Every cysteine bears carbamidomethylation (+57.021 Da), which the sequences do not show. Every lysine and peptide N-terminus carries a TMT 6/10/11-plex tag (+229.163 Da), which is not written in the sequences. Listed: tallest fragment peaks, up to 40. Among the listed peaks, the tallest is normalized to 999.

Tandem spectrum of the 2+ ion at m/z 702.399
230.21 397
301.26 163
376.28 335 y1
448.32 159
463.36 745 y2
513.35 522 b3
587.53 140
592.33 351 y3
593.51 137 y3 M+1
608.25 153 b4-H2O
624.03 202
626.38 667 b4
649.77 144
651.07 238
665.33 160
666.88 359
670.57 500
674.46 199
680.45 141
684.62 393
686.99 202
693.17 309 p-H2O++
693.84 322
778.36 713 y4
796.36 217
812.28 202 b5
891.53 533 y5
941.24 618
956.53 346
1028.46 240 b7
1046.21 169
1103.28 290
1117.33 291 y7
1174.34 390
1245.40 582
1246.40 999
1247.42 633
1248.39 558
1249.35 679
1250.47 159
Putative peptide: GPELWESK (0.99)
Chemical formula: C59[13C]8H104N12[15N]2O18 | Theoretical neutral mass: 1402.7862 Da | Explained intensity: 36% | Backbone bonds with an ion: 6 of 7 | Source protein: WASH complex subunit 5 (WASHC5, Q12768) | Residues: 63-70 | Order taken from the database: P2-E3

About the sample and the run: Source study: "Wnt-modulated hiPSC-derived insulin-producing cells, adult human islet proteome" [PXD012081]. organism=Homo sapiens. The sample: run type: fraction series; material: hiPSC-derived pancreatic endocrine cells and adult pancreatic islets (mixed in TMT pool); extract: basic pH reversed-phase peptide fraction. For digestion, trypsin was used. Instrument = Orbitrap Fusion; fragmentation = CID. Low-resolution MS/MS; allow 0.5 m/z on fragment masses.